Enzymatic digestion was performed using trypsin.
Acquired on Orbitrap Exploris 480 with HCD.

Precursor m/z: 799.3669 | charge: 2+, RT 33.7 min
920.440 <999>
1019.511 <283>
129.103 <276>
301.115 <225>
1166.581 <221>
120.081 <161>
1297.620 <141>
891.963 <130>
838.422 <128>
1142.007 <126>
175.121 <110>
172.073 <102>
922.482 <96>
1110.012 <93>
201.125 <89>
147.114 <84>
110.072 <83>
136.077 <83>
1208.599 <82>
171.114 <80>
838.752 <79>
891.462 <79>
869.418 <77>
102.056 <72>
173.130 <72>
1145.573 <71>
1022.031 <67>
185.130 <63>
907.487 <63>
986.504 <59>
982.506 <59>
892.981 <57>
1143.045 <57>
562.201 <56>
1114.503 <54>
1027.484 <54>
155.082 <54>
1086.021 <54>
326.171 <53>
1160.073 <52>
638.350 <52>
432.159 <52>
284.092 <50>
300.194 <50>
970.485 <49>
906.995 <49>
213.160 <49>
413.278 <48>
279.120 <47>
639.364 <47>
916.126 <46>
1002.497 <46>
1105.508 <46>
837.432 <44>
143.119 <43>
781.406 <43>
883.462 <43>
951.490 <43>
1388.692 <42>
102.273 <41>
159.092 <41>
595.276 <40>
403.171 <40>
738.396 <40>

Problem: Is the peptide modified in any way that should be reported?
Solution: No, there is none to report.

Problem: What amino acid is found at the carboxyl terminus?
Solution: Arginine (R).

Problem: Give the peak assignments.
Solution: 920.440 -> y8, 1019.511 -> y9, 301.115 -> b3, 1166.581 -> y10, 120.081 -> F immonium, 1297.620 -> y11, 175.121 -> y1, 172.073 -> b2, 102.056 -> E immonium, 562.201 -> b5-NH3, 432.159 -> b4, 284.092 -> b3-NH3, 279.120 -> int(MF), 595.276 -> y5

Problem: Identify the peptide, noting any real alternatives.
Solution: NGEMFVPEVMMSAR
Posterior probability: 99%